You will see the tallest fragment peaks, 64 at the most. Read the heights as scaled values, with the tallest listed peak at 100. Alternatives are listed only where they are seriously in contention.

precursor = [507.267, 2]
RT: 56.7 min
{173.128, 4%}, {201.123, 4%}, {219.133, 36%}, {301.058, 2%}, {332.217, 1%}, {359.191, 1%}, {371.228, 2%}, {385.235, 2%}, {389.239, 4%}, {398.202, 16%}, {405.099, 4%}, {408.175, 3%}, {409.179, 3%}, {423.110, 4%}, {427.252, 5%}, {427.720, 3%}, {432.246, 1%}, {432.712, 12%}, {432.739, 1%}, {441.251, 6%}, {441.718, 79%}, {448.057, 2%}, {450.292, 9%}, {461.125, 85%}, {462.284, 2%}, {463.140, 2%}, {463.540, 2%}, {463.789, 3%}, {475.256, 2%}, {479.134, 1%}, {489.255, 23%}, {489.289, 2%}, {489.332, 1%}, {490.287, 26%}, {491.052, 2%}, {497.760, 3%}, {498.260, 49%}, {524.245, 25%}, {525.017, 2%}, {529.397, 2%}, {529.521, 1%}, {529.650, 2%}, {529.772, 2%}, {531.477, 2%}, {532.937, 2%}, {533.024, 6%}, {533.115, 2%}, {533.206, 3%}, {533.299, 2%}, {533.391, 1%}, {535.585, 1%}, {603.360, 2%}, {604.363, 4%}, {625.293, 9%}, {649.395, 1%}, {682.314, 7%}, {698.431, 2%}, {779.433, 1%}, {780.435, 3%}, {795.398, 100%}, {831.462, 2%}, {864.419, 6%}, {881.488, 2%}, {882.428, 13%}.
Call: HESAVTGLSL
ID confidence: secure
Chemical formula: C43H72N12O16; Backbone bonds with an ion: 5 of 9; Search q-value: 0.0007
Fragment annotation:
mz,ion
201.123,y2-H2O
219.133,y2
332.217,y3
359.191,internal SAVT
371.228,y4-H2O
389.239,y4
398.202,b8++
432.712,b9-H2O++
441.718,b9++
490.287,y5
498.260,precursor-H2O++
524.245,b5
625.293,b6
682.314,b7
795.398,b8
864.419,b9-H2O
882.428,b9

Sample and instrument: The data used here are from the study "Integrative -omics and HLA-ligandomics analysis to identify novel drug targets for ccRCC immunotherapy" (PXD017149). Biological source: Homo sapiens. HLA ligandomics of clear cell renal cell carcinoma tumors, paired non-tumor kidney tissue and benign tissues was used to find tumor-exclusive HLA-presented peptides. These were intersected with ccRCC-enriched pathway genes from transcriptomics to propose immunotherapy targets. Recorded for this sample: material: tumor tissue; clinical group: clear cell renal cell carcinoma; extract: HLA class I peptides (W6/32 immunoprecipitation). Digestion enzyme: none used. How were the spectra acquired? On LTQ Orbitrap, using CID.